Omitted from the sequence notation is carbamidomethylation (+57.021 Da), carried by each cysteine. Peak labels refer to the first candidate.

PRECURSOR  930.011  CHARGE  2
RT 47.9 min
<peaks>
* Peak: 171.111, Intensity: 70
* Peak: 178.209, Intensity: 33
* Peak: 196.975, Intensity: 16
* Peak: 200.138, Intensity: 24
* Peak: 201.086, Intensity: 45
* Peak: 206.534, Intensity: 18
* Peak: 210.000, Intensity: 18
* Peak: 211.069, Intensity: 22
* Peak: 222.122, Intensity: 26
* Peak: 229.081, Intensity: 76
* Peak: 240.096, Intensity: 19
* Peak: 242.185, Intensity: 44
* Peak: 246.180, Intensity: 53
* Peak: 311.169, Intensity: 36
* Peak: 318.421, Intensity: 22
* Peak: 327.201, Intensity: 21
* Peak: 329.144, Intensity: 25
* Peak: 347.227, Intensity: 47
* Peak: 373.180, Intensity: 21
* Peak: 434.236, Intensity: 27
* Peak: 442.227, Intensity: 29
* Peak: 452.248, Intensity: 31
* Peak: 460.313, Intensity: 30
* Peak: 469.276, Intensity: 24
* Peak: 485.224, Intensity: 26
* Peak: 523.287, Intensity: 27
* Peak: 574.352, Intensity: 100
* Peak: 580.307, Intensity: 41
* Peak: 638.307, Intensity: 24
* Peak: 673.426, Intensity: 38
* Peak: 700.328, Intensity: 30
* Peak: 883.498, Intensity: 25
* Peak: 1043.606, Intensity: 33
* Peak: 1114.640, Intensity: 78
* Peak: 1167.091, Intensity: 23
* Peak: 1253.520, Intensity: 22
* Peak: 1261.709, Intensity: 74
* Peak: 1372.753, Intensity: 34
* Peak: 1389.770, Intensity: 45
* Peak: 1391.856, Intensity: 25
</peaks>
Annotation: {"246.18": "y2", "347.23": "y3", "460.31": "y4", "574.35": "y5", "673.43": "y6", "1043.61": "y9", "1114.64": "y10", "1261.71": "y11", "1389.77": "y12", "229.08": "b2", "1372.75": "y12-NH3", "211.07": "b2-H2O", "452.25": "b4-H2O", "580.31": "b5-H2O", "201.09": "a2", "242.19": "internal-LK", "327.20": "internal-LVN", "329.14": "internal-AEQ", "442.23": "internal-AEQL"}
Assignment: [Acetyl]-ADLKQFAEQLVNLTVK
Est. probability: 98%
Modified residues: acetylation on the N-terminus | Formula: C84H139N21O26 | Intensity explained: 61% | Bond coverage: 10 of 15 | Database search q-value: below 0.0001 | Observed mass: 1858.007 Da | Order taken from the database: A1-D2, L3-K4, E8-L10, V15-K16

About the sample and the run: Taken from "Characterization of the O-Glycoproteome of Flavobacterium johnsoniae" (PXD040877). Organism of origin: Flavobacterium johnsoniae UW101. Sample details: strain: UW101; material: soluble fraction; extract: SDS-PAGE gel bands, trypsin digest. Proteins were cut into peptides with trypsin. Which instrument? Orbitrap Fusion Lumos.